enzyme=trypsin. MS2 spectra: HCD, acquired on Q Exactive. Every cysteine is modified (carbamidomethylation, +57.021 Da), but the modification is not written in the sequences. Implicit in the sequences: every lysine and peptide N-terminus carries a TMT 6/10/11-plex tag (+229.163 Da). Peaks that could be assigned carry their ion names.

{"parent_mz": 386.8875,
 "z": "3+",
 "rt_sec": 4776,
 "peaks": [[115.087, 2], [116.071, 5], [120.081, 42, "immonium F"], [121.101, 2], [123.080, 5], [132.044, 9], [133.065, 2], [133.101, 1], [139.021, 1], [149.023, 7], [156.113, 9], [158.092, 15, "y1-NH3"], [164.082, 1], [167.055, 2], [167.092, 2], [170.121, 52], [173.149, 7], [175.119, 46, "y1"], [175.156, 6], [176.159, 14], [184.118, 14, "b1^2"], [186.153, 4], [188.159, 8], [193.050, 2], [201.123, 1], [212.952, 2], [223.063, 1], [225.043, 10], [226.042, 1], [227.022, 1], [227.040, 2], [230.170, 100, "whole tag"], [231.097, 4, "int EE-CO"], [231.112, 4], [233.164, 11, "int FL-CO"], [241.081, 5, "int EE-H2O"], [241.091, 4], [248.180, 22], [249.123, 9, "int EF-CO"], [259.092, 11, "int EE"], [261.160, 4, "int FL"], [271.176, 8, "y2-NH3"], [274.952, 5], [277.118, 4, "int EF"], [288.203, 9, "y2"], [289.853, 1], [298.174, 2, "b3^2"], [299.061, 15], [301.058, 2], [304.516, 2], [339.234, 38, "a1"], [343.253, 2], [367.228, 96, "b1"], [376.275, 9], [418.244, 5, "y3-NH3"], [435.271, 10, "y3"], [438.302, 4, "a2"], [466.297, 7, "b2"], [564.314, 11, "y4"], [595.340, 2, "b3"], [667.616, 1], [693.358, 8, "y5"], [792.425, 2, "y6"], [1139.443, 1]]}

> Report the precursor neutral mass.
Mass (neutral) 1157.641 Da, computed as (m/z − 1.00728) × 3.

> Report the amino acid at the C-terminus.
R = arginine.

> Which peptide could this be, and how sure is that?
HVEEFLR
ID confidence: 0.99

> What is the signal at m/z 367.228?
m/z 367.228 corresponds to b1, i.e. the first residue (H), charge 1+.

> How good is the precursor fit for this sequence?
Using the theoretical m/z of 386.8871, one obtains an error of +0.9 ppm.

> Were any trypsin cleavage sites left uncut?
None were missed.